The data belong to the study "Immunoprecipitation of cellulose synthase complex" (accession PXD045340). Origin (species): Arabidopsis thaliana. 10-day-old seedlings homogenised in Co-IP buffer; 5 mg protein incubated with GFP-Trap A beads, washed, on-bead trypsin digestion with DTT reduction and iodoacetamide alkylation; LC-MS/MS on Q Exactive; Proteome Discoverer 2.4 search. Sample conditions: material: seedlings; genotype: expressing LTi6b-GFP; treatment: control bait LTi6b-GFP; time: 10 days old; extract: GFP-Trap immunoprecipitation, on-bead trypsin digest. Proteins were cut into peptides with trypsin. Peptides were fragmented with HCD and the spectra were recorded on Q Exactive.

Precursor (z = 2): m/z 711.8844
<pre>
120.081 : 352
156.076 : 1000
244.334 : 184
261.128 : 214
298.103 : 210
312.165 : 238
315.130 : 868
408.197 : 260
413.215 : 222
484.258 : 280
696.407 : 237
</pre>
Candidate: QGEIEAVVIATGVH (strong)
Formula: C62H103N17O21; Error: +2.0 ppm; Explained intensity: 75%; Backbone bonds with an ion: 6 of 13; Observed mass: 1421.754 Da; Termini: one end was not made by the enzyme; Order not fixed by the main ion series: Q1-E3, I4-V7, V8-I9, G12-V13
Fragment matches: 156.076 y1 +H | 312.165 y3 +GV | 413.215 y4 +T | 484.258 y5 +A | 696.407 y7 +VI | 315.130 b3 +QGE | 298.103 b3-NH3